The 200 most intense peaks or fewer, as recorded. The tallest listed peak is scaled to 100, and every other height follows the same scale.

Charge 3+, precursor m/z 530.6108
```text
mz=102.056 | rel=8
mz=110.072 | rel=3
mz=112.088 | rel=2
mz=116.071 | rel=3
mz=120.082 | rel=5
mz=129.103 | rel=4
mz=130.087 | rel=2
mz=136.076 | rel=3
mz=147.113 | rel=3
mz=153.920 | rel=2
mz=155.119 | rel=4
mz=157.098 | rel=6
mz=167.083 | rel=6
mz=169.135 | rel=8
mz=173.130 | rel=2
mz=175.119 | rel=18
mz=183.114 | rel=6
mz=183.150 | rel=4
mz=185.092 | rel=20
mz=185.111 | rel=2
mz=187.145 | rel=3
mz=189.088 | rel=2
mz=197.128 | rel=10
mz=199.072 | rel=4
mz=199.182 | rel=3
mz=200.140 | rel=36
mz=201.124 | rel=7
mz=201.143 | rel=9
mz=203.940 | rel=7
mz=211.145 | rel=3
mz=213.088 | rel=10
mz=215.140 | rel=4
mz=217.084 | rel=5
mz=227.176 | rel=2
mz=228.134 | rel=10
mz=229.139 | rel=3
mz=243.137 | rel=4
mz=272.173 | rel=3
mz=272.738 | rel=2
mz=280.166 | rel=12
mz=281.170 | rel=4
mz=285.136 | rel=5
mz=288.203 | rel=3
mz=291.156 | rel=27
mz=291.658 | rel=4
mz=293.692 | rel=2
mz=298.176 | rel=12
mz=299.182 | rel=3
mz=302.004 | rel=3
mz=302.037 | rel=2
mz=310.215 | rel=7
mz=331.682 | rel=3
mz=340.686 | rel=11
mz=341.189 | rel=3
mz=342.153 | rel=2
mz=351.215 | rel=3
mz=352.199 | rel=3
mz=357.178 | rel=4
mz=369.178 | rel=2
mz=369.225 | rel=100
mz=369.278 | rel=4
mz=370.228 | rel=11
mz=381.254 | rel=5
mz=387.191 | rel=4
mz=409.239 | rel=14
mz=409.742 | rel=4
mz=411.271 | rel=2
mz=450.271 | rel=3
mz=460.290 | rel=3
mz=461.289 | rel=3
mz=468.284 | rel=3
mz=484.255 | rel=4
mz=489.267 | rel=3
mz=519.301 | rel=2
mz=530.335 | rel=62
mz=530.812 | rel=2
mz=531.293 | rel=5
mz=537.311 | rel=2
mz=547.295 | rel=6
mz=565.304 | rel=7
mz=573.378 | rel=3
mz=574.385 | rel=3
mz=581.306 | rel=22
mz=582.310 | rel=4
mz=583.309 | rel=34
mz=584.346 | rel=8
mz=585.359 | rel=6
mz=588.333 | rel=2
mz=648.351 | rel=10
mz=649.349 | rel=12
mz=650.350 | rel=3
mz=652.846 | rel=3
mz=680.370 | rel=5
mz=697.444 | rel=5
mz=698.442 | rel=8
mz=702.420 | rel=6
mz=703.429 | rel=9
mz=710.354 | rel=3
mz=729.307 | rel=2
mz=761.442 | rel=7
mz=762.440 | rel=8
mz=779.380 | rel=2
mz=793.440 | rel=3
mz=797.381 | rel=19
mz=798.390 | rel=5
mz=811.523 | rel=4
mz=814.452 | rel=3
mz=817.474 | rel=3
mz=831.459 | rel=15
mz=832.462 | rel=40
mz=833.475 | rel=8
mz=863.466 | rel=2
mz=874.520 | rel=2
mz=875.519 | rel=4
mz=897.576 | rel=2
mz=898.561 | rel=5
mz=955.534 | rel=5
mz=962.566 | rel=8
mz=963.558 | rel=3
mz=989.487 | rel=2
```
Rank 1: PVLASDPLSEPDPPR
Certainty: 0.99
Chemical formula: C70H112N18O24
Monoisotopic mass: 1588.8097 Da
Error: +0.6 ppm
Intensity explained: 40%
Protein: Titin (TTN, Q8WZ42)
Observed mass: 1588.811 Da
Residues the ladder does not order: P1-V2
Assignments: imm(E) 102.056 | imm(R-17) 112.088 | a2 169.135 | y1 175.119 | b2 197.128 | y2 272.173 | PLS-18 internal 280.166 | PLS-18 internal 13C 281.170 | y5^2 291.156 | y5^2 13C 291.658 | PLS internal 298.176 | PLS internal 13C 299.182 | b3 310.215 | y3-18 351.215 | y3-17 352.199 | y3 369.225 | y3 13C 370.228 | b4 381.254 | LASD internal 387.191 | b5-18 450.271 | b5 468.284 | y4 484.255 | b6-18 565.304 | y5 581.306 | y5 13C 582.310 | b6 583.309 | b7 680.370 | y6 710.354 | y7-18 779.380 | b8 793.440 | y7 797.381 | y7 13C 798.390 | y9-18 989.487

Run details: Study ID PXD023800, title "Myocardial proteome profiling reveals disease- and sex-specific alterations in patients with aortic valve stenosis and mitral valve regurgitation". Sample origin: Homo sapiens. For digestion, trypsin was used. The peptide ions were fragmented by HCD.